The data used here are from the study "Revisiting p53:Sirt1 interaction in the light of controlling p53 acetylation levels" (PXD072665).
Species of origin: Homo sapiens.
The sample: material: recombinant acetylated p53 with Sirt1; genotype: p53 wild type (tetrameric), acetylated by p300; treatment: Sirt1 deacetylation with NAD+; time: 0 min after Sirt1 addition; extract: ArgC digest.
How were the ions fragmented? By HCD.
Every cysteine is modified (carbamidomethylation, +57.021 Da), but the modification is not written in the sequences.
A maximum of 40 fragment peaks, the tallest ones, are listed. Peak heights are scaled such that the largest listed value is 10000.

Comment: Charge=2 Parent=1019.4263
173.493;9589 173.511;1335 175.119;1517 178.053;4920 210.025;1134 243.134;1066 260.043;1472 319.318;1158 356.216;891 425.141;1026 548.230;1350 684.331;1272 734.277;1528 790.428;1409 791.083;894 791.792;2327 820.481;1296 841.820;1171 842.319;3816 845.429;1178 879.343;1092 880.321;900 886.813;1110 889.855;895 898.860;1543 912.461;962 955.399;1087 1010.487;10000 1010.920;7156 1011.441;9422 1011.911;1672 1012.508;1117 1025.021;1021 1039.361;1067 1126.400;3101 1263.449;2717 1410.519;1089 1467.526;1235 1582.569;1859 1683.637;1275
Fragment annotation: 175.119: y1 | 243.134: b2 | 356.216: b3 | 548.230: y4 | 734.277: y12^2 | 841.820: y14^2 | 879.343: y7 | 889.855: y15-NH3^2 | 912.461: b8 | 1010.920: precursor-NH3^2 | 1039.361: y8 | 1126.400: y9 | 1263.449: y10 | 1410.519: y11 | 1467.526: y12
Best match: EIITNGFHSCESDEEDR
ID confidence: 0.99
Formula: C82H124N24O35S
Error: -0.1 ppm
Matched intensity: 30%
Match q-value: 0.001